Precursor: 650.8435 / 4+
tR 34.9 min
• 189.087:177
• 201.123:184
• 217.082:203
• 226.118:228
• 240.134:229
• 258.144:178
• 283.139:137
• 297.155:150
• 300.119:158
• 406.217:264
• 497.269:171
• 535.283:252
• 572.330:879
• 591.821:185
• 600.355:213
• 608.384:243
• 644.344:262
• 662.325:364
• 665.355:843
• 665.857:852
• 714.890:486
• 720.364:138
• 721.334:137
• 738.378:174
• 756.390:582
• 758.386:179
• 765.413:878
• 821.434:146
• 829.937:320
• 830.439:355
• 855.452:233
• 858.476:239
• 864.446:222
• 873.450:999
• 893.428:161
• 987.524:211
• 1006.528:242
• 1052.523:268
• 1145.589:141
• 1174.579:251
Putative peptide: N(deam)GKPVTTGVSETVFLPREDHLFR, 90%
Mods: deamidation on N1
Formula: C116H182N32O36
Monoisotopic mass: 2599.3395 Da
Explained intensity: 70%
Bond coverage: 10 of 22
Neutral mass: 2599.345 Da
Peak labels: 572.330 (y(4)+), 535.283 (y(8)++), 591.821 (y(9)++), 665.355 (y(10)++), 714.890 (y(11)++), 765.413 (y(12)++), 829.937 (y(13)++), 873.450 (y(14)++), 497.269 (b(5)+), 756.390 (b(8)+), 855.452 (b(9)+), 1052.523 (y(8)-NH3+), 864.446 (y(14)-H2O++), 283.139 (b(3)-H2O+), 240.134 (b(5)-H2O++), 738.378 (b(8)-H2O+), 189.087 (internal SE-CO), 201.123 (internal VT), 217.082 (internal SE), 258.144 (internal TGV), 665.857 (y(10)++ 13C), 830.439 (y(13)++ 13C)

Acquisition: organism=Homo sapiens. Pilot study comparing proteomics quantification strategies (label-free, tandem mass tag labelling and data-independent acquisition) on lung squamous cell carcinomas and adjacent lung tissues. This dataset is the label-free arm: four tumour and four adjacent non-tumour tissue samples, each split into 12 basic reversed-phase fractions and injected in duplicate. Recorded for this sample: material: lung tissue; clinical group: lung squamous cell carcinoma tumor; method: label-free LC-MS/MS, Q Exactive, basic reversed-phase fractionation; fraction: bRPLC fraction 12. The peptides come from proteins digested with trypsin. Fragmentation technique: HCD.